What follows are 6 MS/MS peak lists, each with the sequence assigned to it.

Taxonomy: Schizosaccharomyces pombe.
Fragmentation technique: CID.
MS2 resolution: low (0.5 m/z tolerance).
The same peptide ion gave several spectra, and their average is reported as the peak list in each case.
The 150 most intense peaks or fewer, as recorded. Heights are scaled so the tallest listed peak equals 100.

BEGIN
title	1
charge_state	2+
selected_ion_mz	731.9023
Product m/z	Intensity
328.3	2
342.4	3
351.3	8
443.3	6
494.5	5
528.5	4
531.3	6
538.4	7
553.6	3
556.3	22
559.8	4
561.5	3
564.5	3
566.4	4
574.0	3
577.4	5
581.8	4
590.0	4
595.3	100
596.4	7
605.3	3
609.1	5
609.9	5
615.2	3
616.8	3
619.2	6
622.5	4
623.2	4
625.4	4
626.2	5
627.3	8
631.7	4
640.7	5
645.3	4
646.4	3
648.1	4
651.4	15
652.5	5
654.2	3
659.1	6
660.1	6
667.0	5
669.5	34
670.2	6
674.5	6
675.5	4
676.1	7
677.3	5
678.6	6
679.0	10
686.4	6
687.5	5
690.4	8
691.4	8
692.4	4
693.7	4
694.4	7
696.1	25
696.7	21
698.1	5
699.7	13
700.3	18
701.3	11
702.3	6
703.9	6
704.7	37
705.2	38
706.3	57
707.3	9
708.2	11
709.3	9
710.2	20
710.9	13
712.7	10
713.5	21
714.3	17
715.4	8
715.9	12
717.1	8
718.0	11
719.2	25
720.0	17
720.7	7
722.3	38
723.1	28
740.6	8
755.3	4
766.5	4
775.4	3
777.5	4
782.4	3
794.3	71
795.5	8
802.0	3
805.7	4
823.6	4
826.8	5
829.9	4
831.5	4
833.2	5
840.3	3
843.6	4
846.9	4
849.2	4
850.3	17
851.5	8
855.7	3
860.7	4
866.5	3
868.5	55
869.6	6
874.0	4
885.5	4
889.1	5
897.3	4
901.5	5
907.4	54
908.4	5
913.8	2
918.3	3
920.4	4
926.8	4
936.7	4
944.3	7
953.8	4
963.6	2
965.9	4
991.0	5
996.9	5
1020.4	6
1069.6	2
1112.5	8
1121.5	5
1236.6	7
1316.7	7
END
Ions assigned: 595.3 y5, 794.3 y7, 907.4 y8, 1121.5 y10, 1236.6 y11, 443.3 b4, 556.3 b5, 669.5 b6, 868.5 b8, 1112.5 b10, 1316.7 b12, 706.3 y6-NH3, 651.4 b6-H2O, 596.4 y5 isotope, 652.5 b6-H2O isotope, 707.3 y6-NH3 isotope, 869.6 b8 isotope, 908.4 y8 isotope
ID: ILDTLLAQPFGM(+15.99)K [99%]
Molecular formula: C67H111N15O19S

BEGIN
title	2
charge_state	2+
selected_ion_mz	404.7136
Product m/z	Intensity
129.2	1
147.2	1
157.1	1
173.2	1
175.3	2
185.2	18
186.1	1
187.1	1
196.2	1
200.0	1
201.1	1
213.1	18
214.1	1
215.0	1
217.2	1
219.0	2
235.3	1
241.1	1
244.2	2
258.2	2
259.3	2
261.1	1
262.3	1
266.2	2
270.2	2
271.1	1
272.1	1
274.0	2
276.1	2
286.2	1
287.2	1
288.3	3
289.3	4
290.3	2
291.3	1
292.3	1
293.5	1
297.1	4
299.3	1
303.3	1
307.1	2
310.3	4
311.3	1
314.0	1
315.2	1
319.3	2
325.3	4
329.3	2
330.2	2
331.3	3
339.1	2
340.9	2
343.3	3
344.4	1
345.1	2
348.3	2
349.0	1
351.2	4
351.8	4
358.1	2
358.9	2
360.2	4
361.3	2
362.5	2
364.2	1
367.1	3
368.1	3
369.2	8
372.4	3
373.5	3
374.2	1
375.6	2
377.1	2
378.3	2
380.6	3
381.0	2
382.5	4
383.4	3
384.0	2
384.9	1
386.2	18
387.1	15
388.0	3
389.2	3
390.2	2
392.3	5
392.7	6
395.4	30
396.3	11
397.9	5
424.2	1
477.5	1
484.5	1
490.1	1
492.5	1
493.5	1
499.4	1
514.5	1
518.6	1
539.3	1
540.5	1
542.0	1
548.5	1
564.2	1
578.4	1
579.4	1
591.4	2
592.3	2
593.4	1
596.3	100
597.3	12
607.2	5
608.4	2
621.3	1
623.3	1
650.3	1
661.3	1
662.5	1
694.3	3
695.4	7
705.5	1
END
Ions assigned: 310.3 y2, 596.3 y5, 695.4 y6, 213.1 b2, 185.2 a2, 395.4 p-H2O++, 597.3 y5 isotope
ID: IVGDNYK [99%]
Molecular formula: C36H57N9O12

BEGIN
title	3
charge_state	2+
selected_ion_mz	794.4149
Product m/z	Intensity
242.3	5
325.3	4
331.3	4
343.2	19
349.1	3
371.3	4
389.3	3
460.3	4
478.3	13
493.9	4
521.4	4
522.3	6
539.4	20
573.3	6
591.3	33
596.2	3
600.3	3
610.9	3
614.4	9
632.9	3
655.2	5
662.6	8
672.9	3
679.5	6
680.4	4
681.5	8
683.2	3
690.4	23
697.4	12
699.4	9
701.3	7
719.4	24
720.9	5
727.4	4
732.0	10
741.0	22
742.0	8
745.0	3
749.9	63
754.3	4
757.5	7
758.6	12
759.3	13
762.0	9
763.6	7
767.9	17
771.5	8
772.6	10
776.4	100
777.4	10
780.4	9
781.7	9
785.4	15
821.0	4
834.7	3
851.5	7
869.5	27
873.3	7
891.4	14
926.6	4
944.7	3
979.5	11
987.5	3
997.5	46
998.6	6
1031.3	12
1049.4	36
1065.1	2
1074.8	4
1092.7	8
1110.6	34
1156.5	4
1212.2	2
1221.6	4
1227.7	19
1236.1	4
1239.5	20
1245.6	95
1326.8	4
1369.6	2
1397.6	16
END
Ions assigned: 349.1 y4, 478.3 y5, 591.3 y6, 719.4 y8, 891.4 y10, 1049.4 y12, 1245.6 y14, 343.2 b3, 539.4 b5, 596.2 b6, 697.4 b7, 869.5 b9, 926.6 b10, 997.5 b11, 1110.6 b12, 1326.8 b14, 1397.6 b15, 573.3 y6-H2O, 701.3 y8-H2O, 1227.7 y14-H2O, 325.3 b3-H2O, 521.4 b5-H2O, 522.3 b5-NH3, 679.5 b7-H2O, 780.4 b8-H2O, 851.5 b9-H2O, 979.5 b11-H2O, 1092.7 b12-H2O, 1221.6 b13-H2O, 785.4 p-H2O++, 998.6 b11 isotope
ID: QLTPVGTTAGAIESATA [98%]
Molecular formula: C67H114N18O26

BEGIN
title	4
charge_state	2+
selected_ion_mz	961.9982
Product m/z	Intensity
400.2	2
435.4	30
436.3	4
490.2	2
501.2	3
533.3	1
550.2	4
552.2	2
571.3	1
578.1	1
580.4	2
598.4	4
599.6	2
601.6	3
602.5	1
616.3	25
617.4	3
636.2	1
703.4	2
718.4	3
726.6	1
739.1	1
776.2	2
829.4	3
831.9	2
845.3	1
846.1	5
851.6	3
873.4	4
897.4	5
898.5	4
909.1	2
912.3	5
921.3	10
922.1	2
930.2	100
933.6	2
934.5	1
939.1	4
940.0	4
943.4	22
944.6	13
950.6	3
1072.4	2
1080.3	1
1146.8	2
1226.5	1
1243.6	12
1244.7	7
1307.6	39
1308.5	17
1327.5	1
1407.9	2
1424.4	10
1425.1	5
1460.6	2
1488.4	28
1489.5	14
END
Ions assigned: 435.4 y3, 550.2 y4, 1307.6 y11, 400.2 b4, 501.2 b5, 616.3 b6, 598.4 b6-H2O, 1243.6 b12-NH3, 436.3 y3 isotope, 599.6 b6-H2O isotope, 617.4 b6 isotope, 1244.7 b12-NH3 isotope, 1308.5 y11 isotope
ID: KGTLTDPIM(+15.99)VTSLDPYR [90%]
Molecular formula: C84H139N21O28S

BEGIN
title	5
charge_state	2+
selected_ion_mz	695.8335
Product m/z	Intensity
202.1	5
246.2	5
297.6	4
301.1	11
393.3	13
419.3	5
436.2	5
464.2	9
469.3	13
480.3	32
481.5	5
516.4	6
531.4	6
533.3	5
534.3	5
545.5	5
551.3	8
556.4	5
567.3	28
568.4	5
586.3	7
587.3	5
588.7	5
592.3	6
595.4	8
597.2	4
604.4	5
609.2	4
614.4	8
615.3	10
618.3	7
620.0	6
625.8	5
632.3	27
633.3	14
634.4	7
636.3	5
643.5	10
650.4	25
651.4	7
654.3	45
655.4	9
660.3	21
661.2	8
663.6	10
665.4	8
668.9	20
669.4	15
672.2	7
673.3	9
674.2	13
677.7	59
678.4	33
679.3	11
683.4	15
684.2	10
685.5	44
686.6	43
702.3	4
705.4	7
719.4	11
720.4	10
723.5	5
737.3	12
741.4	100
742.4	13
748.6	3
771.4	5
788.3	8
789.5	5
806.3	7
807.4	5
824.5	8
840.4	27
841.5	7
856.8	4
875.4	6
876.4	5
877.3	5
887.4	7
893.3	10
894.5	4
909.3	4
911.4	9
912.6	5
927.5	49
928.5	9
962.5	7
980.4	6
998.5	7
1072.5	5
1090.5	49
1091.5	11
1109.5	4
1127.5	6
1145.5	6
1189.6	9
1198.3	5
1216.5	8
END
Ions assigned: 246.2 y2, 393.3 y3, 480.3 y4, 567.3 y5, 654.3 y6, 741.4 y7, 840.4 y8, 927.5 y9, 1090.5 y10, 1189.6 y11, 202.1 b2, 301.1 b3, 464.2 b4, 551.3 b5, 650.4 b6, 737.3 b7, 824.5 b8, 911.4 b9, 998.5 b10, 1145.5 b11, 1216.5 b12, 636.3 y6-H2O, 1072.5 y10-H2O, 643.5 y12-H2O++, 533.3 b5-H2O, 534.3 b5-NH3, 632.3 b6-H2O, 719.4 b7-H2O, 806.3 b8-H2O, 980.4 b10-H2O, 1127.5 b11-H2O, 436.2 a4, 568.4 y5 isotope, 651.4 b6 isotope, 655.4 y6 isotope, 742.4 y7 isotope, 841.5 y8 isotope, 912.6 b9 isotope, 928.5 y9 isotope, 1091.5 y10 isotope
ID: SNVYSVSSSSFAR [99%]
Molecular formula: C59H91N17O22

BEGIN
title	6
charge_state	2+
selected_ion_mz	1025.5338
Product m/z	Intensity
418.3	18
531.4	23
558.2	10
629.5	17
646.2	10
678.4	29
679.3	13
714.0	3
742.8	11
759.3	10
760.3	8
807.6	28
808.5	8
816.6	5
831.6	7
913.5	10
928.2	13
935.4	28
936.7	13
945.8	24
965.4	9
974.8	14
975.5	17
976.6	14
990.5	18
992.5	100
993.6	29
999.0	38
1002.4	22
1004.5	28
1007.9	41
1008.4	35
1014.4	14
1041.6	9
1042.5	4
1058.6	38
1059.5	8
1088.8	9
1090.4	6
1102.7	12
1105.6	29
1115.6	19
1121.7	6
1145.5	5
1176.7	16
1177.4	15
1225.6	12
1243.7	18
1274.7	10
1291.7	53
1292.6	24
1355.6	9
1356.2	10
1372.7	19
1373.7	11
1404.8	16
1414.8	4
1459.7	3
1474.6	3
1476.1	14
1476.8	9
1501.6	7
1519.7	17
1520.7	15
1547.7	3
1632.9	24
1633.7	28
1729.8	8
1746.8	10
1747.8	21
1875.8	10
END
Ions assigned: 418.3 y3, 531.4 y4, 678.4 y5, 935.4 y7, 992.5 y8, 1105.6 y9, 1176.7 y10, 1291.7 y11, 1404.8 y12, 1058.6 b10, 1115.6 b11, 1243.7 b12, 1372.7 b13, 1519.7 b14, 1632.9 b15, 1746.8 b16, 975.5 y8-NH3, 629.5 b6-NH3, 1041.6 b10-NH3, 1225.6 b12-H2O, 1729.8 b16-NH3, 679.3 y5 isotope, 993.6 y8 isotope, 1042.5 b10-NH3 isotope, 1059.5 b10 isotope, 1292.6 y11 isotope, 1373.7 b13 isotope, 1520.7 b14 isotope
ID: QVYLAAIDALGQEFLNER [99%]
Molecular formula: C92H144N24O29